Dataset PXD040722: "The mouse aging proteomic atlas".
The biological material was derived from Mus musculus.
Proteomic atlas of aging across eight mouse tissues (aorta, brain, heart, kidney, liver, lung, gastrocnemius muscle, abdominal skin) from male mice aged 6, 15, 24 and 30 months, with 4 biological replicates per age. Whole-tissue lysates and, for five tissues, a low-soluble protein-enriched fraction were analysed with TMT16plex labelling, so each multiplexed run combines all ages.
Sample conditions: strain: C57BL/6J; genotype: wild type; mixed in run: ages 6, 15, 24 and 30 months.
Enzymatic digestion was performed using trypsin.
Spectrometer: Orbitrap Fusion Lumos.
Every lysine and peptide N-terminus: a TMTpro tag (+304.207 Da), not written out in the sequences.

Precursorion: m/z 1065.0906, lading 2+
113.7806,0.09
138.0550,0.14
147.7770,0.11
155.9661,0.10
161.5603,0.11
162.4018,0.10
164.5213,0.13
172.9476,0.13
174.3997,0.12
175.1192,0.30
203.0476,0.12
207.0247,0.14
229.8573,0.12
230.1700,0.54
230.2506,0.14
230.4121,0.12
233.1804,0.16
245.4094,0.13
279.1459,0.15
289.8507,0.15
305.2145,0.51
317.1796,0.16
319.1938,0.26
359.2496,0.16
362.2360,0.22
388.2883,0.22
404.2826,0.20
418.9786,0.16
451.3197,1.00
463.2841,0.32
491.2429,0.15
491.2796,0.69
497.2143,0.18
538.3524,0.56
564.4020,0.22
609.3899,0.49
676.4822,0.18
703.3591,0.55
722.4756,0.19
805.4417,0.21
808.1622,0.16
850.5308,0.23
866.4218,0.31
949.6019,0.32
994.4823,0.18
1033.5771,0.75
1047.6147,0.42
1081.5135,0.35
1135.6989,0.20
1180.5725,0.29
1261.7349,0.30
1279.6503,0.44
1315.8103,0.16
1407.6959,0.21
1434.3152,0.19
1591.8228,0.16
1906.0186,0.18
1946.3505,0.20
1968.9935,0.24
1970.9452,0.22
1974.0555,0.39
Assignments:
m/z 305.2145: cleaved tag
m/z 362.2360: b1
m/z 451.3197: y1
m/z 463.2841: a2
m/z 491.2796: b2
m/z 538.3524: y2
m/z 609.3899: y3
m/z 703.3591: b4
m/z 722.4756: y4
m/z 850.5308: y5
m/z 866.4218: b5
m/z 949.6019: y6
m/z 994.4823: b6
m/z 1081.5135: b7
m/z 1135.6989: y8
m/z 1180.5725: b8
m/z 1279.6503: b9
m/z 1407.6959: b10
m/z 1591.8228: b12
What it could be:
1. GEPDYQSVVQLASK (99%)
Chemical formula: C82[13C]14H155N19[15N]4O30
Theoretical neutral mass: 2128.1661 Da
Share of listed intensity explained: 46%
Backbone bonds with an ion: 12 of 13
From protein: Integrin beta-2-like protein (Itgb2l, Q3UV74)
Protein positions: 269-282
Organism: Mus musculus
Observed mass: 2128.167 Da
Order not fixed by the main ion series: P3-D4